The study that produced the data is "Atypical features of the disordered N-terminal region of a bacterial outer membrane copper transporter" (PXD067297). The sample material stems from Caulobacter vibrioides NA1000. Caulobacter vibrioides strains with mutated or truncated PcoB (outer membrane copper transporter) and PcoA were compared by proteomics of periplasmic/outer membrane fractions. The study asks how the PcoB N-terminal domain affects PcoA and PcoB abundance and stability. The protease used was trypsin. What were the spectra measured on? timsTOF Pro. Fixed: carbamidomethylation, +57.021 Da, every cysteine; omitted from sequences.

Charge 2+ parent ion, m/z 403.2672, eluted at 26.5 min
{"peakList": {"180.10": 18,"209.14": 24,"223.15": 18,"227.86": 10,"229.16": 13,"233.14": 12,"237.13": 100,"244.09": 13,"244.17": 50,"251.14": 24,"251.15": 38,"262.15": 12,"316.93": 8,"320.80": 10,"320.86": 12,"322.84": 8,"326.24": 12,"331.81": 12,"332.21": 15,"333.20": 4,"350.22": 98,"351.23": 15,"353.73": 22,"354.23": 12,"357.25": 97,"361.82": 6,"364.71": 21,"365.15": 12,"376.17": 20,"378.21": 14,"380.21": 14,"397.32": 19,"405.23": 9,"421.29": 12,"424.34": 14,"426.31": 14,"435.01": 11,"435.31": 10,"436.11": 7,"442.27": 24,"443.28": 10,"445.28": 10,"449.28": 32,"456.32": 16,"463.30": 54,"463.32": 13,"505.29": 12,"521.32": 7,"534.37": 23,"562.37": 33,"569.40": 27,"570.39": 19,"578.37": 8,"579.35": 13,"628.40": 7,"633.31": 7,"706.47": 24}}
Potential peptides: {"VHLVLPK": "confident, 98%"}
PTMs: none | Calculated mass: 804.5222 Da | Mass error: -2.9 ppm | Intensity explained: 52% | Bonds covered: 5 of 6 | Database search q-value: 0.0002 | Protein: Flagellar M-ring protein (fliF, Q04954) | Order not shown by the fragments: P6-K7
Fragment ions:
- 244.17: y2
- 357.25: y3
- 456.32: y4
- 569.40: y5
- 706.47: y6
- 353.73: y6++
- 237.13: b2
- 350.22: b3
- 449.28: b4
- 562.37: b5
- 332.21: b3-H2O
- 209.14: a2
- 421.29: a4
- 326.24: internal LVL
- 463.30: internal HLVL